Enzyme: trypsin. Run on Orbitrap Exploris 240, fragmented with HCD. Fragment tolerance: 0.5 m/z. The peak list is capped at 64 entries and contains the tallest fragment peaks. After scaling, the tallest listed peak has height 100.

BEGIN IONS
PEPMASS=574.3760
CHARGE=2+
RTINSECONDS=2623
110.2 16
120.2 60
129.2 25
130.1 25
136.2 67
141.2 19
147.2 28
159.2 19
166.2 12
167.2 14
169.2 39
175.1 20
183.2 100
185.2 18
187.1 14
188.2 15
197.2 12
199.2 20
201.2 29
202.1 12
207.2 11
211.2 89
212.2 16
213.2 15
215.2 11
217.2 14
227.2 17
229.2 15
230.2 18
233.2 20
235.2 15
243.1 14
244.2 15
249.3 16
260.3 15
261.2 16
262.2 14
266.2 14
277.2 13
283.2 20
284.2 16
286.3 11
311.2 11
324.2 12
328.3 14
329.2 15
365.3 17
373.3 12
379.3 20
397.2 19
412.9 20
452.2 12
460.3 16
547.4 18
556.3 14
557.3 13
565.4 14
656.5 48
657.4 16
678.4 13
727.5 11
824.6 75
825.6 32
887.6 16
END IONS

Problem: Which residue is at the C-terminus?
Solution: K, that is, lysine.

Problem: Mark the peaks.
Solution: y1-H2O at 129.2; y1-NH3 at 130.1; y1 at 147.2; a2 at 183.2; b2 at 211.2; y2 at 260.3; b3 at 324.2; y3 at 373.3; y8²⁺ at 412.9; y4 at 460.3; parent-H2O²⁺ at 565.4; y6 at 656.5; y6+i at 657.4; y7 at 727.5; y8 at 824.6; y8+i at 825.6

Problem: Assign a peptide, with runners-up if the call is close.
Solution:
1) IPLPAPVSIIK (confidence 0.99)

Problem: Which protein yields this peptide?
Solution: Uncharacterized protein LOC551240 isoform X1 (551240, A0A7M7R964), residues 364 to 374.

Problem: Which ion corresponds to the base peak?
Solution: The peak at m/z 183.2 is assigned to a2, which represents the first 2 residues (IP), charge 1+, minus CO.